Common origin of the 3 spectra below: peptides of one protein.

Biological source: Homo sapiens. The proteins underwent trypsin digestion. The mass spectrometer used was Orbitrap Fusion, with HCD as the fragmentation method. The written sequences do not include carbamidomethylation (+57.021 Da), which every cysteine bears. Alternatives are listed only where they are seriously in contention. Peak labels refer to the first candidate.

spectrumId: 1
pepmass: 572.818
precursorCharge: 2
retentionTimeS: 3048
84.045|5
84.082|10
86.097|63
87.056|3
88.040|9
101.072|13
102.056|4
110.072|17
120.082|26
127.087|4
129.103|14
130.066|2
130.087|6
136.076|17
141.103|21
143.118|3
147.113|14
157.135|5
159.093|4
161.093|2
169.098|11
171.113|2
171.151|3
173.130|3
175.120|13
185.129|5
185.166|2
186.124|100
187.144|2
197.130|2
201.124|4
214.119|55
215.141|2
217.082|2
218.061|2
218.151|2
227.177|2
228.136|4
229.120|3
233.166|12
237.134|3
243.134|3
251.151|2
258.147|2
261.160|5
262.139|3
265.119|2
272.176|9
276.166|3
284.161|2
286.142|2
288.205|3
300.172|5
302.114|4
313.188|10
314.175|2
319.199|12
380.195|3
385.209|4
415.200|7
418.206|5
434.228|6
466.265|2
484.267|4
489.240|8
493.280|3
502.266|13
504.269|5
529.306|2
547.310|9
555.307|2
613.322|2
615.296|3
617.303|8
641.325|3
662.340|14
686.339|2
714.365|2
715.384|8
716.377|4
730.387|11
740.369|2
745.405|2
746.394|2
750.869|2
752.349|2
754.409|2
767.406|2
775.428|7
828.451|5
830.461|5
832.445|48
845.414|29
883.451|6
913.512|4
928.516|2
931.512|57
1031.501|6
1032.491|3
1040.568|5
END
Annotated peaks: 147.113 (y1); 218.151 (y2); 319.199 (y3); 434.228 (y4); 547.310 (y5); 662.340 (y6); 775.428 (y7); 832.445 (y8); 931.512 (y9); 466.265 (y9(2+)); 214.119 (b2); 313.188 (b3); 129.103 (y1-18); 130.087 (y1-17); 201.124 (y2-17); 87.056 (a1); 186.124 (a2); 143.118 (internal GI-28); 171.113 (internal GI); 217.082 (internal DT); 229.120 (internal ID); 286.142 (internal GID); 385.209 (internal VGID); 84.082 (K-17 immonium); 86.097 (L/I immonium); 88.040 (D immonium)
Interpretation: NVVGIDLDTAK, confident, 99%

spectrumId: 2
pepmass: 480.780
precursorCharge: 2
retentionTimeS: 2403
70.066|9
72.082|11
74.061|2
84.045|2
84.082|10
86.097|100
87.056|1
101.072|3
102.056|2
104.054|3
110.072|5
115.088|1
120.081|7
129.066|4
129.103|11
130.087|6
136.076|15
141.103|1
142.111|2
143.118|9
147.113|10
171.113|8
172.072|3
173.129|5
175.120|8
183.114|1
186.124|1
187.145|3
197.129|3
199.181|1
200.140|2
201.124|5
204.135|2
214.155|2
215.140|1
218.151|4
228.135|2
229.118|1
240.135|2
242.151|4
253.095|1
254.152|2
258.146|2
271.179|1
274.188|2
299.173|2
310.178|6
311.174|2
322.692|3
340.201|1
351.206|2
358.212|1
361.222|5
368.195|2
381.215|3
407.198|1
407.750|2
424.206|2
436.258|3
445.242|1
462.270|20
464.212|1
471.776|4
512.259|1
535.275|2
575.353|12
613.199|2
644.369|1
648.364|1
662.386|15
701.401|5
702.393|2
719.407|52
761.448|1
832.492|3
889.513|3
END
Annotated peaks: 175.120 (y1); 274.188 (y2); 361.222 (y3); 462.270 (y4); 575.353 (y5); 662.386 (y6); 719.407 (y7); 832.492 (y8); 889.513 (y9); 129.066 (b2); 242.151 (b3); 299.173 (b4); 445.242 (y4-17); 644.369 (y6-18); 322.692 (y6-18(2+)); 701.401 (y7-18); 351.206 (y7-18(2+)); 436.258 (y9-18(2+)); 368.195 (b5-18); 101.072 (a2); 214.155 (a3); 271.179 (a4); 471.776 (parent-18(2+)); 143.118 (internal GL-28); 171.113 (internal GL); 173.129 (internal SI-28); 183.114 (internal SI-18); 187.145 (internal IT-28); 197.129 (internal IT-18); 201.124 (internal SI); 215.140 (internal IT); 228.135 (internal GLG); 240.135 (internal LGS-18); 258.146 (internal LGS); 72.082 (V immonium); 74.061 (T immonium); 86.097 (L/I immonium)
Interpretation: AGLGSITSVR, confident, 99%

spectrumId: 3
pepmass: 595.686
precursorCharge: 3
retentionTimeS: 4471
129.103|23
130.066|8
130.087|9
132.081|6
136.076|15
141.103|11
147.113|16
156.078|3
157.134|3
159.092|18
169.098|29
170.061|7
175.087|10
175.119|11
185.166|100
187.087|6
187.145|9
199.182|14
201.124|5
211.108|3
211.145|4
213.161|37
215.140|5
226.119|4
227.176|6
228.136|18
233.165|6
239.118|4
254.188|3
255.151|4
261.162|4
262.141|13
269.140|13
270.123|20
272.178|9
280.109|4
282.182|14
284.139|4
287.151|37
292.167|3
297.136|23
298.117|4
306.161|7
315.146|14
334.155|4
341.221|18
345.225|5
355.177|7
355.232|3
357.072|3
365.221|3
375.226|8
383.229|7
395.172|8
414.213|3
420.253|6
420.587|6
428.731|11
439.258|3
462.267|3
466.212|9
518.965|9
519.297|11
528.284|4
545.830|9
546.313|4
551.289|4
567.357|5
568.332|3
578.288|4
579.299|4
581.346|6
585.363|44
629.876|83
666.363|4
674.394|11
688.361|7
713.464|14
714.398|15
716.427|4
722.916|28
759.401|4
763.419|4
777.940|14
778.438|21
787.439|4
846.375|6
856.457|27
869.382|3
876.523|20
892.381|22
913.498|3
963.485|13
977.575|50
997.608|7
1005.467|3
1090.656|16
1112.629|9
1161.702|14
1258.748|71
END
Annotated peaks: 147.113 (y1); 262.141 (y2); 375.226 (y3); 585.363 (y5); 713.464 (y6); 876.523 (y7); 977.575 (y8); 1090.656 (y9); 545.830 (y9(2+)); 1161.702 (y10); 581.346 (y10(2+)); 1258.748 (y11); 629.876 (y11(2+)); 722.916 (y12(2+)); 213.161 (b2); 341.221 (b3); 129.103 (y1-18); 130.087 (y1-17); 567.357 (y5-18); 568.332 (y5-17); 714.398 (y12-17(2+)); 777.940 (y13-18(2+)); 778.438 (y13-17(2+)); 185.166 (a2); 141.103 (internal PA-28); 169.098 (internal PA); 187.145 (internal IT-28); 199.182 (internal LL-28); 211.145 (internal PL); 215.140 (internal IT); 227.176 (internal LL); 228.136 (internal VQ); 282.182 (internal PAI); 284.139 (internal WP); 287.151 (internal QW-28); 292.167 (internal YK); 315.146 (internal QW); 355.177 (internal WPA); 383.229 (internal PAIT); 414.213 (internal VQW); 439.258 (internal PLLD); 674.394 (internal PAITYK); 136.076 (Y immonium); 159.092 (W immonium)
Interpretation: IVQWPAITYKPLLDK, confident, 99%

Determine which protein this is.
Lysine-specific demethylase 3A (KDM3A, Q9Y4C1).

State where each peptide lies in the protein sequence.
IVQWPAITYKPLLDK (108-122), AGLGSITSVR (123-132), NVVGIDLDTAK (609-619).

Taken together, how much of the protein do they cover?
Covered residues: 36/1321 (3%).